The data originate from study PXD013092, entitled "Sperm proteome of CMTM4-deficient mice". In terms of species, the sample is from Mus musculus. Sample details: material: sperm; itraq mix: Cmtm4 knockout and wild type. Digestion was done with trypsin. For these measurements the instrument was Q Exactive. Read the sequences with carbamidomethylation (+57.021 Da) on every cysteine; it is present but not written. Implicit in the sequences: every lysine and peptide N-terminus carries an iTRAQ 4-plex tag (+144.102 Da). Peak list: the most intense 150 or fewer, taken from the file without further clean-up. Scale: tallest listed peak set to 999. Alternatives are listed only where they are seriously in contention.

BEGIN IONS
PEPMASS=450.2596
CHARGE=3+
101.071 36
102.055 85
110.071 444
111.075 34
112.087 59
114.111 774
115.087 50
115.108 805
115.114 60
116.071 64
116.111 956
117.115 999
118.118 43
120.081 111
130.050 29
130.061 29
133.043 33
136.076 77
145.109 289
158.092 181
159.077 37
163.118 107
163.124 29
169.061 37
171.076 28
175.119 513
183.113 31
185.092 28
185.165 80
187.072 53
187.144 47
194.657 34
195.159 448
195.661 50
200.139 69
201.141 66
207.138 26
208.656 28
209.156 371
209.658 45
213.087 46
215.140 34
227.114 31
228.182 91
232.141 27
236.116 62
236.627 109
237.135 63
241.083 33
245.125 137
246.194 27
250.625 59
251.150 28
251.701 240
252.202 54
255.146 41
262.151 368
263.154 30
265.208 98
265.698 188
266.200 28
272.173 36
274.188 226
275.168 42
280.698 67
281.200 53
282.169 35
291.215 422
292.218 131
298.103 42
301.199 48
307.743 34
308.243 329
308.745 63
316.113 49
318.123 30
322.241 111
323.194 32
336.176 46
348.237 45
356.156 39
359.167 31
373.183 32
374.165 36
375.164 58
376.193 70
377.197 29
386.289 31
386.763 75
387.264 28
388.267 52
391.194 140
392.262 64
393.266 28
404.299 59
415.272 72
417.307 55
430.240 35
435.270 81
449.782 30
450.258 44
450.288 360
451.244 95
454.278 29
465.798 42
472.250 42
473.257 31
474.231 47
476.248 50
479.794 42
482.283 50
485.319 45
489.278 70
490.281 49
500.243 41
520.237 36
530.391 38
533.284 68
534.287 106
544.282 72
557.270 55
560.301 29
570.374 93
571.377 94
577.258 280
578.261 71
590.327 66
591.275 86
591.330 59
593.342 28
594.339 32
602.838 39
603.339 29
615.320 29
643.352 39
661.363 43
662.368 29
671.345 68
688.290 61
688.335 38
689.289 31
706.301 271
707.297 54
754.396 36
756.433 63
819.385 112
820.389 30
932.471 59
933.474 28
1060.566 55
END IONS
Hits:
- KLLEGEESR	0.99
Mods: only the fixed ones
Elemental formula: C52[13C]6H101N15[15N]2O19
Calculated monoisotopic mass: 1347.7602 Da
Mass error: -2.4 ppm
Matched intensity: 50%
Order not fixed by the main ion series: none
Identified fragments:
117.115 → tag reporter
116.111 → tag reporter
115.108 → tag reporter
114.111 → tag reporter
175.119 → y1
209.156 → b1^2+
262.151 → y2
145.109 → tag ion
577.258 → y5
706.301 → y6
265.698 → b2^2+
158.092 → y1-NH3
391.194 → y3
245.125 → y2-NH3
819.385 → y7
322.241 → b3^2+
102.055 → immonium E
386.763 → b4^2+
415.272 → b5^2+
578.261 → y5 isotope
688.290 → y6-H2O
115.114 → tag reporter
112.087 → immonium R-NH3
932.471 → y8
417.307 → b1
316.113 → internal EGE
209.658 → b1^2+ isotope
450.258 → prec^3+
118.118 → tag reporter isotope
298.103 → internal EGE-H2O
479.794 → b6^2+
530.391 → b2
520.237 → y4
374.165 → y3-NH3
373.183 → y3-H2O
689.289 → y6-H2O isotope
820.389 → y7 isotope
263.154 → y2 isotope
266.200 → b2^2+ isotope
387.264 → b4^2+ isotope
933.474 → y8 isotope